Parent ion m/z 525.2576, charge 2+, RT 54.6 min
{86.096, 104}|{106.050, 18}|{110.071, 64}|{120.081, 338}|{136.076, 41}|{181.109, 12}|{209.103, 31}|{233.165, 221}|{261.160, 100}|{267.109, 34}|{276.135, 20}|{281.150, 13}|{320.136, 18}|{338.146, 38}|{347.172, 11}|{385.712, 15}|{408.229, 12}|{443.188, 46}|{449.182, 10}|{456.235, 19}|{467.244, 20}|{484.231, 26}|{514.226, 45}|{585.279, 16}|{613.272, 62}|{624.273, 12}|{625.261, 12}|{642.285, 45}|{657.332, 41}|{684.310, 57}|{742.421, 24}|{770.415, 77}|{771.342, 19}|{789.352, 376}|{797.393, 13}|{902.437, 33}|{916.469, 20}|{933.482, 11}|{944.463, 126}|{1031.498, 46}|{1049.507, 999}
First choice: FLFQAHEAS
How sure: 0.99
Could also be: none
Chemical formula: C49H68N12O14 | Theoretical neutral mass: 1048.4978 Da | Share of listed intensity explained: 86% | Measured neutral mass: 1048.501 Da | Stretches of unproven order: H6-A8
Ion assignments: 106.050: y1 | 443.188: y4 | 514.226: y5 | 642.285: y6 | 789.352: y7 | 902.437: y8 | 261.160: b2 | 408.229: b3 | 944.463: b8 | 624.273: y6-H2O | 625.261: y6-NH3 | 771.342: y7-H2O | 233.165: a2 | 916.469: a8 | 1049.507: parent | 181.109: internal-AH-CO | 209.103: internal-AH | 267.109: internal-HE | 276.135: internal-FQ | 320.136: internal-AHE-H2O | 338.146: internal-AHE | 347.172: internal-FQA | 484.231: internal-FQAH | 86.096: Imm-L/I | 110.071: Imm-H | 120.081: Imm-F

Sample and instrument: Taxon: Homo sapiens. Recorded for this sample: run type: fraction series; strain: SK-N-MC expressing HLA-A*02:01; material: cells; health: Ewing sarcoma; treatment: untreated; extract: HLA class I peptides (bb7.2 immunoprecipitation); fraction: 10. The peptides went into the measurement without being digested by a protease. Instrument: Orbitrap Fusion.